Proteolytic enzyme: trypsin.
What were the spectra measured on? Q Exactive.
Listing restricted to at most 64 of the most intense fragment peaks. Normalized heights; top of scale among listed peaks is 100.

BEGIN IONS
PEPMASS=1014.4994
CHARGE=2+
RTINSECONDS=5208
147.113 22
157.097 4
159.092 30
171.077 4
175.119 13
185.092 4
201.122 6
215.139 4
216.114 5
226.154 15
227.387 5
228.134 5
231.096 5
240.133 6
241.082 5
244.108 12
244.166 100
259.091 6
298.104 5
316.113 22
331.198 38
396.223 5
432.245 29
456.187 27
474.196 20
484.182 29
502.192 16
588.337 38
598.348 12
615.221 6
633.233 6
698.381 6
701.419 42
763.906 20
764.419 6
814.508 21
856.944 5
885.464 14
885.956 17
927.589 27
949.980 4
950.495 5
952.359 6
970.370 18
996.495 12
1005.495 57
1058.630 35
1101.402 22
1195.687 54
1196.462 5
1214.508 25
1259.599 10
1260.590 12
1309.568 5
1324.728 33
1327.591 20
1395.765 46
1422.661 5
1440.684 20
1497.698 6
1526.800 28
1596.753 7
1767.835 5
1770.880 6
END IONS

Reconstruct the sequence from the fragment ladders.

A neutral mass of 2026.984 Da follows from the precursor at m/z 1014.4994 with charge 2+.

y series, C-terminal end first, starting from the mass of water plus a proton (19.018):
y1 147.113: +128.095 = K
y2 244.166: +97.053 = P
y3 331.198: +87.032 = S
y4 432.245: +101.047 = T
y? 588.337: +156.092 = a gap, perhaps R, or G + V
y? 701.419: +113.082 = L/I
y? 814.508: +113.089 = L/I
y? 927.589: +113.081 = L/I
y? 1058.630: +131.041 = M
y? 1195.687: +137.057 = H
y? 1324.728: +129.041 = E
y? 1395.765: +71.037 = A
y? 1526.800: +131.035 = M
Interval from the last y ion to the full peptide (MH+): 501.19 = a gap that this step does not resolve

The b ladder begins at 1.007 (a proton) and is read from the N-terminus:
b2 259.091: +258.084 = a mass that would fit E + E
b3 316.113: +57.022 = G
b4 502.192: +186.079 = W
b5 633.233: +131.041 = M
b? 970.370: +337.137 = a gap that this step does not resolve
b? 1101.402: +131.032 = M
b? 1596.753: +495.351 = a gap that this step does not resolve

These steps get as far as (258.084 Da)GWMAEHMLLL(156.092 Da)TSPK, leaving the gaps open. L = Leu or Ile.

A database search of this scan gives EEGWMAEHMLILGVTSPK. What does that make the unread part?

EE weighs 258.085, for the gap of 258.084.
GV weighs 156.090, for the gap of 156.092.
Peptide mass: 2026.986 Da (calculated).

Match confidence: 99%
Interpreted peaks:
y1 147.113
y2 244.166
y3 331.198
y4 432.245
y6 588.337
y7 701.419
y8 814.508
y9 927.589
y10 1058.630
y11 1195.687
y11^2+ 598.348
y12 1324.728
y13 1395.765
y13^2+ 698.381
y14 1526.800
y14^2+ 763.906
y15^2+ 856.944
y16^2+ 885.464
y17^2+ 949.980
b2 259.091
b3 316.113
b4 502.192
b5 633.233
b8 970.370
b9 1101.402
b10 1214.508
b11 1327.591
b12 1440.684
b13 1497.698
b14 1596.753
y2-H2O 226.154
b2-H2O 241.082
b3-H2O 298.104
b4-H2O 484.182
b5-H2O 615.221
b8-H2O 952.359
b11-H2O 1309.568
b12-H2O 1422.661
a2 231.096
a4 474.196
p-H2O^2+ 1005.495
GV internal 157.097
SP internal 185.092
VT internal 201.122
GW-CO internal 216.114
GW internal 244.108
immonium W 159.092